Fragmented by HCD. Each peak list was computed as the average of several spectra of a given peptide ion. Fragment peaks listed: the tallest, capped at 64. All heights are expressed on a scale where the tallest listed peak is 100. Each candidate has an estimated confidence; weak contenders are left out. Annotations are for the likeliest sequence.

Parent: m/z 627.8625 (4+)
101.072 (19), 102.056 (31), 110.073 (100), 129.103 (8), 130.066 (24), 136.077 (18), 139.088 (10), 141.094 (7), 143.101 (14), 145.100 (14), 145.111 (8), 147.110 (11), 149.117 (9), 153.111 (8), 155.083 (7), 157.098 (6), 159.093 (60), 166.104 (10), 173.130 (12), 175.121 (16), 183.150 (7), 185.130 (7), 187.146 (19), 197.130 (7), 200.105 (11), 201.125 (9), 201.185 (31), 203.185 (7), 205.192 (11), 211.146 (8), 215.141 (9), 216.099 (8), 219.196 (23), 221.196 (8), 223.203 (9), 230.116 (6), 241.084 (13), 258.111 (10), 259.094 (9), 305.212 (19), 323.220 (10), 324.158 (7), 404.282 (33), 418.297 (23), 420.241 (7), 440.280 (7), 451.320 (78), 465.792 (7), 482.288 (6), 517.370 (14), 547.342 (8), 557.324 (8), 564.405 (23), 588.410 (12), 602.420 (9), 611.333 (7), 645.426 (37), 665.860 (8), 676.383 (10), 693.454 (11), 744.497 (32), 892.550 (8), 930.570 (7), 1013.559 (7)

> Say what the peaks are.
451.320 -> y_1; 564.405 -> y_2; 693.454 -> y_3; 892.550 -> y_5; 404.282 -> b_1; 517.370 -> b_2; 588.410 -> b_3; 645.426 -> b_4; 744.497 -> b_5; 930.570 -> b_6; 230.116 -> internal AAS; 101.072 -> imm. Q; 102.056 -> imm. E; 159.093 -> imm. W; 305.212 -> tag ion

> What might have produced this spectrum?
[iTRAQ8plex]-VLAGVWSQEAASIAQEIK[iTRAQ8plex] [0.99]